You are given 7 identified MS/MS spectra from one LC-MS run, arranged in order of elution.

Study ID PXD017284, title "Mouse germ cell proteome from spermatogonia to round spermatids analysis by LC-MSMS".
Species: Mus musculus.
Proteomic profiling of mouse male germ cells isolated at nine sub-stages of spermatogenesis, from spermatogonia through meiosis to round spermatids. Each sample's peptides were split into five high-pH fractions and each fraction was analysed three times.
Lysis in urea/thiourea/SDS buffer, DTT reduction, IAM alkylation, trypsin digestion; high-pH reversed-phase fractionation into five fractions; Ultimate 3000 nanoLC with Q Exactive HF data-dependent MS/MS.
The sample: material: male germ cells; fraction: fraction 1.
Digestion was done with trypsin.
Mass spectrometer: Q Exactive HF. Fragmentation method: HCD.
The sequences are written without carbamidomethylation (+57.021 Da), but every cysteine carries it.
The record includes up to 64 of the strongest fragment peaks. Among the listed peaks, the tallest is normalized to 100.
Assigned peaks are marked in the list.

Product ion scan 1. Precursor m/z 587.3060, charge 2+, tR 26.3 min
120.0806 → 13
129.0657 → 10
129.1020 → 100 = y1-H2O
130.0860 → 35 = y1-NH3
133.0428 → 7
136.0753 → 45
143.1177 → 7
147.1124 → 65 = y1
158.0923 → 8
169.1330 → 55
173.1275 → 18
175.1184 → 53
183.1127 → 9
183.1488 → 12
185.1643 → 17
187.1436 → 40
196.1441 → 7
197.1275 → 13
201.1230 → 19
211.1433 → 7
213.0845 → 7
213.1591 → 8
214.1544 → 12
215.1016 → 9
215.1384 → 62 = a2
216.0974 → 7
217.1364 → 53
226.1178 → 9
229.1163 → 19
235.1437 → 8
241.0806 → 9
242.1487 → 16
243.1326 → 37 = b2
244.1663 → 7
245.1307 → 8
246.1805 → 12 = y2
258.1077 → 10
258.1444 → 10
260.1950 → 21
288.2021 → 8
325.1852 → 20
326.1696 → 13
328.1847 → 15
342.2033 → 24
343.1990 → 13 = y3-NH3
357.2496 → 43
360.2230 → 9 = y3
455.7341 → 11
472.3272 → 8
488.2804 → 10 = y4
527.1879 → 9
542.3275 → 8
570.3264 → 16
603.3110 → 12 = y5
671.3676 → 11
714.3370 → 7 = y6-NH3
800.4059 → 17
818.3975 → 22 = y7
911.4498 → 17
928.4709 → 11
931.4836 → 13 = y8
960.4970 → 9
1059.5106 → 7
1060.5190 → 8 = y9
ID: LELSQN(deam)QNVK
Confidence in the match: 0.98
Cleavages seen: 8 of 9; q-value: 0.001

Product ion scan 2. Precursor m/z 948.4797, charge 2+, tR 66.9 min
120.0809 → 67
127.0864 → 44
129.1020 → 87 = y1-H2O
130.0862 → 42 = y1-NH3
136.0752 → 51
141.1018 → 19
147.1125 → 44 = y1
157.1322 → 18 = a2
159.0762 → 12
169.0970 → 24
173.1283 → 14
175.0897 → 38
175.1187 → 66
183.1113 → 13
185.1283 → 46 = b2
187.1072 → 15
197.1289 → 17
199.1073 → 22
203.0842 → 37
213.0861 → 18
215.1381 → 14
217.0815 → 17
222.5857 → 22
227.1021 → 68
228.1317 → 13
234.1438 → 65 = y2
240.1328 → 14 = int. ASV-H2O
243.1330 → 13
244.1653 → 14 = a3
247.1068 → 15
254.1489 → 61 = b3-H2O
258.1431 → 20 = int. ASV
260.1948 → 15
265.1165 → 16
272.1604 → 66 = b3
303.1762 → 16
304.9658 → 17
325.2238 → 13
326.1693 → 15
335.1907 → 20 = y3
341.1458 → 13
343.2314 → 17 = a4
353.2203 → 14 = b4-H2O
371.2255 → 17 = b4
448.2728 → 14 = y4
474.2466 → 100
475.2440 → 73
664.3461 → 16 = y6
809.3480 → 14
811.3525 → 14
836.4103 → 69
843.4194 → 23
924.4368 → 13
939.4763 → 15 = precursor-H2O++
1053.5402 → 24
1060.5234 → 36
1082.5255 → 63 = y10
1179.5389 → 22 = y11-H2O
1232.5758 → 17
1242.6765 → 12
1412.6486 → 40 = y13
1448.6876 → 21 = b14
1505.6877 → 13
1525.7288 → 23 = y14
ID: LASVLNTDPALDSELTSK with a sodium ion in place of a proton (+21.982 Da); the site is not settled
Confidence in the match: 0.90

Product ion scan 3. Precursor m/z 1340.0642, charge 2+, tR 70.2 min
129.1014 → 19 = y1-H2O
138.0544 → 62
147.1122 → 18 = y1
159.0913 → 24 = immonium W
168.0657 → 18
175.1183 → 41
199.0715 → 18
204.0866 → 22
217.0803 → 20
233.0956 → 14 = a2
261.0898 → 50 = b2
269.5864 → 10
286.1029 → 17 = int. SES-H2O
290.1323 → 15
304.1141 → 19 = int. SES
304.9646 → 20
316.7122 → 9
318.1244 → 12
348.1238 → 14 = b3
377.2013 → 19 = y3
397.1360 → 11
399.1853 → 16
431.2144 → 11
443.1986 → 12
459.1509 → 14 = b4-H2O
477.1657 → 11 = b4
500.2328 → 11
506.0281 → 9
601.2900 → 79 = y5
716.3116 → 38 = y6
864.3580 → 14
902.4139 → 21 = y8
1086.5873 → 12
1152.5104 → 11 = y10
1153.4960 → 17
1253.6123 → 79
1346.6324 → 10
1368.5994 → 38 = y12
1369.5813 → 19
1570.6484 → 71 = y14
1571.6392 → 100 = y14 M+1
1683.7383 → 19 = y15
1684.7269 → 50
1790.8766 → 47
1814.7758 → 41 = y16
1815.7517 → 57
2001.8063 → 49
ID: MESESLWMISDSESYSVDSHTEK at M+2
Confidence in the match: 0.99
Cleavages seen: 13 of 22; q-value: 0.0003

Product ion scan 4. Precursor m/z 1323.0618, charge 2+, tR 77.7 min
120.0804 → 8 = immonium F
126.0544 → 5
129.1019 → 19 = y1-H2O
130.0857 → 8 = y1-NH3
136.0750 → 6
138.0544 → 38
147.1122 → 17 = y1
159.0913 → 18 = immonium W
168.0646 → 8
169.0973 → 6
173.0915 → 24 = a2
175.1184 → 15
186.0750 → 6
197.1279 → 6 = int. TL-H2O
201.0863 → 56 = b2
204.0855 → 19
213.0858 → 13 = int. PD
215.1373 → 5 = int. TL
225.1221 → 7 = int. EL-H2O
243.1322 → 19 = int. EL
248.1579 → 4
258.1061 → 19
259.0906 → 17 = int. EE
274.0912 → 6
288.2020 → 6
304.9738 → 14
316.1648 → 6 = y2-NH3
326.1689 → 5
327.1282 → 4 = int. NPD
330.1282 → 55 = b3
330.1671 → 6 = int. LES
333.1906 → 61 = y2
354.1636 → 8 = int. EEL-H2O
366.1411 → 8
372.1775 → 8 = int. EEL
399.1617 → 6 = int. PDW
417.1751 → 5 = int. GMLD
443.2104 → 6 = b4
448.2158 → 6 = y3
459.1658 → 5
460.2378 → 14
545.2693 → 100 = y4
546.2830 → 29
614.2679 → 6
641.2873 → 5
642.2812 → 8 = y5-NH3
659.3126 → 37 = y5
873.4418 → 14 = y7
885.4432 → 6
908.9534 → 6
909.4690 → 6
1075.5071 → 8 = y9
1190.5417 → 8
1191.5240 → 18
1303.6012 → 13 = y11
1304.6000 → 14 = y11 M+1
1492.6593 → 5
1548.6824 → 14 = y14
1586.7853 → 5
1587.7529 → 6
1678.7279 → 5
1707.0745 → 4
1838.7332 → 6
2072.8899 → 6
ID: AEELESFCEGGMLDSDTLNPDWK at M+2
Confidence in the match: 0.99
Cleavages seen: 12 of 22; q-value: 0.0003

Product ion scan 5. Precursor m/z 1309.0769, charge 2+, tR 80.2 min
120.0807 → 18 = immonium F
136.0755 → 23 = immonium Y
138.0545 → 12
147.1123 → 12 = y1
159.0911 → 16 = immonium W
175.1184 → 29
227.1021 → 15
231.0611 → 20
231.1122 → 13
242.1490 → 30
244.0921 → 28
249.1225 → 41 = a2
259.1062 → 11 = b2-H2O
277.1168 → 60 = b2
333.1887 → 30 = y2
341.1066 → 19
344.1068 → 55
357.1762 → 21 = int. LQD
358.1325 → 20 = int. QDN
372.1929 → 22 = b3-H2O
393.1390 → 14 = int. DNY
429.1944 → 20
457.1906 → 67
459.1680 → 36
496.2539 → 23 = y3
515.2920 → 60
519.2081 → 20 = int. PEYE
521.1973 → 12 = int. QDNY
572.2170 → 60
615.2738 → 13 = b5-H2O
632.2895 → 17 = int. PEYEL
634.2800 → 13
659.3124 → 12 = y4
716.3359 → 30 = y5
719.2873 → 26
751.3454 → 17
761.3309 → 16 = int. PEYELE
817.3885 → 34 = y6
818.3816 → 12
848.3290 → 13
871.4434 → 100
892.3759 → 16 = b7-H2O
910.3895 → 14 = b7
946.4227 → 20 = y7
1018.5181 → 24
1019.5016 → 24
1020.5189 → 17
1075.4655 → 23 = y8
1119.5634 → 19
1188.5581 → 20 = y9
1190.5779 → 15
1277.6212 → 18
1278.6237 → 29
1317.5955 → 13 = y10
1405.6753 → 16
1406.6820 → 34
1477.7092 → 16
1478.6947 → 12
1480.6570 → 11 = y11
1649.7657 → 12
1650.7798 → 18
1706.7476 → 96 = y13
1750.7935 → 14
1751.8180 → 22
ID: EFLQDNYPEYELEETGYYWK at M+1
Confidence in the match: 0.99
Cleavages seen: 13 of 19; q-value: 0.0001

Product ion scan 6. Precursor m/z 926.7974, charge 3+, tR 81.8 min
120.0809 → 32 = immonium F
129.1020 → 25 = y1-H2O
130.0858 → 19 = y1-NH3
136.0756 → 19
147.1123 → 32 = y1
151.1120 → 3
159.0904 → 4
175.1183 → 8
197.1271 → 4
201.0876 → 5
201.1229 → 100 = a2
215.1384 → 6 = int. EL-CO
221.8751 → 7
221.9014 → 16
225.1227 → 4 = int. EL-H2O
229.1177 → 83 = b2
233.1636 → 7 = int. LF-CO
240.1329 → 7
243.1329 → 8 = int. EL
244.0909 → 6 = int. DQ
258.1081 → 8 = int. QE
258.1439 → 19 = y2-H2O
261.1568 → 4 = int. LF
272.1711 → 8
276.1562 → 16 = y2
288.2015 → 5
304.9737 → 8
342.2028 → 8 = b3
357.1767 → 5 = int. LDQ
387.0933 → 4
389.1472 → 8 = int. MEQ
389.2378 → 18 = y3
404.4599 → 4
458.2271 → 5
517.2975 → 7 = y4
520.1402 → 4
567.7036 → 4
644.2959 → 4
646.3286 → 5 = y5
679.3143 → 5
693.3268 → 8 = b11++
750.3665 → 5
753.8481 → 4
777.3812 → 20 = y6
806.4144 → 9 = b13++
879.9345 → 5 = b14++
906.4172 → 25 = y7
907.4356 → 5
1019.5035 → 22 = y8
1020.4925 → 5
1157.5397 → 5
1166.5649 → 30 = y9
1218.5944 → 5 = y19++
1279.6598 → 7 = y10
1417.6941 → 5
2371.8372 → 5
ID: DLLDQEKEREELLFLEMEQLEK at M+1
Confidence in the match: 0.99
Cleavages seen: 13 of 21; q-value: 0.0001

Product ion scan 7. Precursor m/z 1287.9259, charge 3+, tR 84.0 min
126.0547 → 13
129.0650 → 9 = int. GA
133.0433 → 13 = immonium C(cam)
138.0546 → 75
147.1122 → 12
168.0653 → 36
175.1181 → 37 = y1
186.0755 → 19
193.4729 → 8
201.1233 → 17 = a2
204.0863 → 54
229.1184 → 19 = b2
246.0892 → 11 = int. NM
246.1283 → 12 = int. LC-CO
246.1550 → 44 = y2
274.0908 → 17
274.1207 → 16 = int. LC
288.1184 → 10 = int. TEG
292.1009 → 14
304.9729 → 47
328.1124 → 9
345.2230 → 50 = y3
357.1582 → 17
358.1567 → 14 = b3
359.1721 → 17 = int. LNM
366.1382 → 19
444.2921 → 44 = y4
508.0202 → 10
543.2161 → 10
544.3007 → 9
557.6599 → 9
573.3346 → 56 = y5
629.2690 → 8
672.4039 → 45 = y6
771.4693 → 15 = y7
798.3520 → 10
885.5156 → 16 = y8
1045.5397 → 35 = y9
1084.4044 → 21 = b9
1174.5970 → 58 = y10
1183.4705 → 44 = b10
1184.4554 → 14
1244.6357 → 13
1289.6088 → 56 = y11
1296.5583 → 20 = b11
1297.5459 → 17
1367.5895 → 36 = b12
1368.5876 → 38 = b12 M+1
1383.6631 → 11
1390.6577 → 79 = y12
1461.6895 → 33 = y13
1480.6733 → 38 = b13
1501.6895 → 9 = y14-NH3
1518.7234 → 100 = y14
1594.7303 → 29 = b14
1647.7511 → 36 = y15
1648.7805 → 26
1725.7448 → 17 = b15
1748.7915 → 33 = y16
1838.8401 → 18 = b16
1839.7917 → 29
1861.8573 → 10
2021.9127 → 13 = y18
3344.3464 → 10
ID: VEEEDDTEHVLALNMLCLTEGATDECNVVEVVAR at M+2
Confidence in the match: 0.99
Cleavages seen: 26 of 33; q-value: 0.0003